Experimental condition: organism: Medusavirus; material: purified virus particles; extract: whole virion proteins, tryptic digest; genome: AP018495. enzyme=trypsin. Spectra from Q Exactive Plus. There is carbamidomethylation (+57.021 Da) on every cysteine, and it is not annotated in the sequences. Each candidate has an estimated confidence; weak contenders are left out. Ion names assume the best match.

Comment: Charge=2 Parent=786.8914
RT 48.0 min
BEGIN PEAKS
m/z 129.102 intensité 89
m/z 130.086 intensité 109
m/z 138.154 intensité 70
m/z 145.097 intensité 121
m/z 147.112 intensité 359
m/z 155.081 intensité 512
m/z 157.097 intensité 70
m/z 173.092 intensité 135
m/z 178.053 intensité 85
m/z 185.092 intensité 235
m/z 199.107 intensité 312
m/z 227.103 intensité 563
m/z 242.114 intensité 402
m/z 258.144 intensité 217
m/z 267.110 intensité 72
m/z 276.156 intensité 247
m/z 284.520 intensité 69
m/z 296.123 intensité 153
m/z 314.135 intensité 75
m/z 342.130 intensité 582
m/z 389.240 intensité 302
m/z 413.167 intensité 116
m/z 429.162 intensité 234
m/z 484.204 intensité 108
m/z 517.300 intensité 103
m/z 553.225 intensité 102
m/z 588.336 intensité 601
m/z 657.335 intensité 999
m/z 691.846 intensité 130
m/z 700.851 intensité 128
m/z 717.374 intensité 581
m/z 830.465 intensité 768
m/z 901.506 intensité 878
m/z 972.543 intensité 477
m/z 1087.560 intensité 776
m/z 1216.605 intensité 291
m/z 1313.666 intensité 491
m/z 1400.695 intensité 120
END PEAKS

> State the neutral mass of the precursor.
1571.768 Da, obtained as 2 × (m/z − 1.00728).

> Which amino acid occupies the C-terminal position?
It is lysine (K).

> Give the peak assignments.
129.102 (y_1-H2O), 130.086 (y_1-NH3), 145.097 (a_2), 147.112 (y_1), 155.081 (b_2-H2O), 157.097 (internal SP-CO), 173.092 (b_2), 185.092 (internal SP), 199.107 (internal PE-CO), 227.103 (internal PE), 242.114 (b_3-H2O), 258.144 (y_2-H2O), 276.156 (y_2), 296.123 (internal SPE-H2O), 314.135 (internal SPE), 342.130 (internal PED), 389.240 (y_3), 413.167 (internal PEDA), 429.162 (internal SPED), 484.204 (internal PEDAA), 517.300 (y_4), 588.336 (y_5), 657.335 (y_12²⁺), 691.846 (y_13-H2O²⁺), 700.851 (y_13²⁺), 717.374 (y_6), 830.465 (y_7), 901.506 (y_8), 972.543 (y_9), 1087.560 (y_10), 1216.605 (y_11), 1313.666 (y_12), 1400.695 (y_13)

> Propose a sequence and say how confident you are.
ATSPEDAALEAQIEK (prob. 0.99)

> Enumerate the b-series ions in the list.
b2.

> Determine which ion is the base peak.
That peak, m/z 657.335, is y_12²⁺: the last 12 residues (PEDAALEAQIEK), charge 2+.

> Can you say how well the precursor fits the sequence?
That is an error of +0.2 ppm, since the calculated m/z is 786.8912.

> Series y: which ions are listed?
y1, y2, y3, y4, y5, y6, y7, y8, y9, y10, y11, y12 and y13.